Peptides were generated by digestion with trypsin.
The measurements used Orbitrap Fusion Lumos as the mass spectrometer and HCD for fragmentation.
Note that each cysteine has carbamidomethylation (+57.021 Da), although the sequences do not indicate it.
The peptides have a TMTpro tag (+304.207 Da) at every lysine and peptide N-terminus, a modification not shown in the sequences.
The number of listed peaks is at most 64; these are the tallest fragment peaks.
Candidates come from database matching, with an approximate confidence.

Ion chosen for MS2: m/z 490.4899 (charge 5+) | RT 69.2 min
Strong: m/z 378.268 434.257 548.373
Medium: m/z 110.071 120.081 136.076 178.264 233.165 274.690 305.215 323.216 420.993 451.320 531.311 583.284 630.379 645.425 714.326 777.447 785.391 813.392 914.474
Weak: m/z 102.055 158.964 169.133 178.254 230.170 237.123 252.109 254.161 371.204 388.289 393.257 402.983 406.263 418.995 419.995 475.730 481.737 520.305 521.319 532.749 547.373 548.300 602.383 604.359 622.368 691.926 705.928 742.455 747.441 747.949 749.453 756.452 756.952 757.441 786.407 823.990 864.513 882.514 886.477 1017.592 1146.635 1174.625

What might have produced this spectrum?
#1 EPVFIPRPGITYEPPK [very high]

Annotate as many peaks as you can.
102.055 imm. E, 120.081 imm. F, 136.076 imm. Y, 254.161 int. PR, 274.690 y_2++, 305.215 tag ion, 323.216 y_3++, 406.263 a_1, 434.257 b_1, 451.320 y_1, 520.305 y_11+++, 521.319 int. PRPGI, 531.311 b_2, 548.373 y_2, 602.383 a_3, 622.368 int. PRPGIT, 630.379 b_3, 645.425 y_3, 705.928 b_10++, 747.441 b_11-H2O++, 747.949 b_11-H2O++ M+1, 749.453 a_4, 756.452 b_11++, 756.952 b_11++ M+1, 757.441 y_4-NH3, 777.447 b_4

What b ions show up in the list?
b1, b2, b3, b4, b10 and b11.

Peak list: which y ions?
y1, y2, y3 and y11.

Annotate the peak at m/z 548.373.
m/z 548.373 corresponds to y_2, i.e. the last 2 residues (PK), charge 1+.

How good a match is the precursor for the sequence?
The calculated m/z is 490.4887, so the error is +2.3 ppm.